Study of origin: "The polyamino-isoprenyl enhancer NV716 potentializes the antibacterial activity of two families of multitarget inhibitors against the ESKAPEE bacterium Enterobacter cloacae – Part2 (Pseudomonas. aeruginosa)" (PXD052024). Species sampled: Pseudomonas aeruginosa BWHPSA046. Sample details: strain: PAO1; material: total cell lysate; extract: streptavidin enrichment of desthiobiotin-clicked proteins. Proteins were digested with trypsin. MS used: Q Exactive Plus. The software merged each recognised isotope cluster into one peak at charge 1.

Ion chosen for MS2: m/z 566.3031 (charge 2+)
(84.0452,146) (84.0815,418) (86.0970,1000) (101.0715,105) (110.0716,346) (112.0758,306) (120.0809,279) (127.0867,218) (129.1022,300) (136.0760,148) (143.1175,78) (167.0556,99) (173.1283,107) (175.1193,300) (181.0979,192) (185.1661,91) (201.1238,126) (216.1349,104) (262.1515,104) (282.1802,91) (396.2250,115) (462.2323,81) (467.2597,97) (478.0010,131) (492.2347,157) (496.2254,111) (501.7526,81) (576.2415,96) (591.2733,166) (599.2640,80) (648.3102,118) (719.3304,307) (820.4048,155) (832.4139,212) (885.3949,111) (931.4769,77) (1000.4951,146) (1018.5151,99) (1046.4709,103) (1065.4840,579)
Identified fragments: 175.1193 (y1) | 262.1515 (y2) | 462.2323 (y4) | 591.2733 (y5) | 719.3304 (y6) | 832.4139 (y7) | 931.4769 (y8) | 1018.5151 (y9) | 201.1238 (b2) | 1000.4951 (y9-H2O) | 282.1802 (b3-H2O) | 173.1283 (a2) | 84.0452 (immonium E-H2O) | 86.0970 (immonium L/I) | 101.0715 (immonium Q)
Possible sequences:
1. ISVLQEAESR 99%
Modifications: none; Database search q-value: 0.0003; Source protein: Divalent cation transporter CmaX (cmaX, Q9ZIH2); Position in protein: 253-262; Taxon: Pseudomonas aeruginosa; Order not fixed by the main ion series: A7-E8